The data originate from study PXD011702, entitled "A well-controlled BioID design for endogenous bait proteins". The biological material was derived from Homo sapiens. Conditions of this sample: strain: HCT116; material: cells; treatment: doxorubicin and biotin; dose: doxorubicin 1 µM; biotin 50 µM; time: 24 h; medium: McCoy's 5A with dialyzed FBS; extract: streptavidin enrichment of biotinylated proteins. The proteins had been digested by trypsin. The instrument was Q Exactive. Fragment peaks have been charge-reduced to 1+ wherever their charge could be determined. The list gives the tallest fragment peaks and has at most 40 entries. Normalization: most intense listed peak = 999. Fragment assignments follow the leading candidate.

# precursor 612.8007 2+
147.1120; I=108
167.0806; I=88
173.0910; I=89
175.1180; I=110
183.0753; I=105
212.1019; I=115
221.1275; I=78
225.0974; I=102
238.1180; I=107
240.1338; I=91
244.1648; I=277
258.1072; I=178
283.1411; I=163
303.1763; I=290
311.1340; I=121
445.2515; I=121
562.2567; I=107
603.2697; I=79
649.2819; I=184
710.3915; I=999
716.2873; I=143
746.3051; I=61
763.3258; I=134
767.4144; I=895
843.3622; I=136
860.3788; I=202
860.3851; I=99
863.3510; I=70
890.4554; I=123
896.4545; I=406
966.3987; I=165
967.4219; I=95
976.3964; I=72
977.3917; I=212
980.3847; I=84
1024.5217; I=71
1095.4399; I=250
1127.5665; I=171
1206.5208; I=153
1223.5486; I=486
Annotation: y1 (175.1180), y5 (445.2515), y8 (710.3915), y9 (767.4144), y10 (896.4545), y12 (1024.5217), b3 (258.1072), b2-H2O (183.0753), b4-H2O (311.1340), a2 (173.0910)
Top candidate: EAGAEGPPAGAAAR - confident, 99%
Molecular formula: C50H81N17O19
Calculated mass: 1223.5895 Da
Error: -2.1 ppm
Bonds covered: 7 of 13
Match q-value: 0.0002
Source protein: Erythroid differentiation-related factor 1 (EDRF1, Q3B7T1)
Taxon: Homo sapiens
Measured neutral mass: 1223.587 Da
Order taken from the database: E1-A2, P7-A9, G10-A13